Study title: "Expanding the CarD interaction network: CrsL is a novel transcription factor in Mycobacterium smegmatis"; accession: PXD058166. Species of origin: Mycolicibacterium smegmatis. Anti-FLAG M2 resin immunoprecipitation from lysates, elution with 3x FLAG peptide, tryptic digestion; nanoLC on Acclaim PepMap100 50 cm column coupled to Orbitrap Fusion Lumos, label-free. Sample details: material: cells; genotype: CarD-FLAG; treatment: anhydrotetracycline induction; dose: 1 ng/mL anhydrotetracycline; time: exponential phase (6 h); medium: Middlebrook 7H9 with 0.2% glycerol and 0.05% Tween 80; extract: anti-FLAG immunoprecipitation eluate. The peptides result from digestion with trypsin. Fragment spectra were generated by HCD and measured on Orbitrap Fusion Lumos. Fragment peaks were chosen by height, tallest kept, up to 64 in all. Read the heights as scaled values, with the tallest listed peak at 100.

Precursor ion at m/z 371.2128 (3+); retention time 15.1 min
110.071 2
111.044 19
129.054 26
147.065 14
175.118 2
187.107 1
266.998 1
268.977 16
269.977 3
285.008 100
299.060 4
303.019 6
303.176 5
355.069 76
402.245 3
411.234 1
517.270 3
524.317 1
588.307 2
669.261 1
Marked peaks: 175.12 [y1], 303.18 [y3], 402.25 [y4], 411.23 [b4], 517.27 [y5], 524.32 [b5], 588.31 [y6]
Top hit: NKAPIADVAGR - highly likely, 90%
Mods: none
Molecular formula: C47H82N16O15
Share of listed intensity explained: 6%
Bond coverage: 6 of 10
Source protein: DNA-directed RNA polymerase subunit beta' (rpoC, A0QS66)
Residues: 1043-1053
Neutral mass: 1110.617 Da
Order taken from the database: N1-P4, A9-G10